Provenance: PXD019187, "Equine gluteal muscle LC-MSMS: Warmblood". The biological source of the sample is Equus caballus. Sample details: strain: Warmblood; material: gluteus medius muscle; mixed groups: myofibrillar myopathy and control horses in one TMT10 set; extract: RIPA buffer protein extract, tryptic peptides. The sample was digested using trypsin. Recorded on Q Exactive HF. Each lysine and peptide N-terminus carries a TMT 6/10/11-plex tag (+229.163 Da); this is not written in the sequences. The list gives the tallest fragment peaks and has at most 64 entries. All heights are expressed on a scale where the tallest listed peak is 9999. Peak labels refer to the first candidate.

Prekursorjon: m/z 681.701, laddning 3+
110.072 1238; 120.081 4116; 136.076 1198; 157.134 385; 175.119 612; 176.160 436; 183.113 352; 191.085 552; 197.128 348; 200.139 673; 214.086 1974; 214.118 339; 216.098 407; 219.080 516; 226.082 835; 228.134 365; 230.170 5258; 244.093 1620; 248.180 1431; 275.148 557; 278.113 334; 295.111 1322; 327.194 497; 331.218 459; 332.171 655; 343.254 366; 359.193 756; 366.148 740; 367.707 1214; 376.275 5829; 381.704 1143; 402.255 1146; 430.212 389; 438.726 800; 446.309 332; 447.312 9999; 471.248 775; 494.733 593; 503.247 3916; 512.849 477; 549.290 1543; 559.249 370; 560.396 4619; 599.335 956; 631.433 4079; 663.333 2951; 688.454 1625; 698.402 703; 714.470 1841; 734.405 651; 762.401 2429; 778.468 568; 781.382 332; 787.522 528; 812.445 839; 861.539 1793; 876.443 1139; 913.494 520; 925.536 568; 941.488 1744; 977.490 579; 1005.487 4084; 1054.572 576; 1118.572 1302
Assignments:
- y1 +K, 376.275
- y2 +A, 447.312
- y3 +I, 560.396
- y4 +A, 631.433
- y5 +M(+15.99), 778.468
- y6 +F, 925.536
- b1 +T, 331.218
- b2 +A, 402.255
- b3 +M(+15.99), 549.290
- b4 +N, 663.333
- b5 +V, 762.401
- b6 +N, 876.443
- b7 +E, 1005.487
- b8 +I, 1118.572
- y5-CH4SO, 714.470
- y6-CH4SO, 861.539
- b4-CH4SO, 599.335
- b5-CH4SO, 698.402
- b6-CH4SO, 812.445
- b7-CH4SO, 941.488
- b8-CH4SO, 1054.572
- a5, 734.405
- a7, 977.490
- internal-AM(+15.99)-CO, 191.085
- internal-NV, 214.118
- internal-NE-CO, 216.098
- internal-AM(+15.99), 219.080
- internal-NE-H2O, 226.082
- internal-NE, 244.093
- internal-FM(+15.99), 295.111
- internal-FM(+15.99)A, 366.148
- immonium F, 120.081
- cleaved tag, 230.170
Sequences that fit:
* TAM(+15.99)NVNEIFM(+15.99)AIAK - 0.95
Modified residues: oxidation on M3 and oxidation on M10
Elemental formula: C84[13C]8H153N19[15N]2O26S2
Monoisotopic mass: 2042.0946 Da
Bonds covered: 13 of 13
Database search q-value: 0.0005
From protein: small monomeric GTPase (RAB5C, F6QLC6)
Protein positions: 199-212
Protein's organism: Equus caballus
Stretches of unproven order: none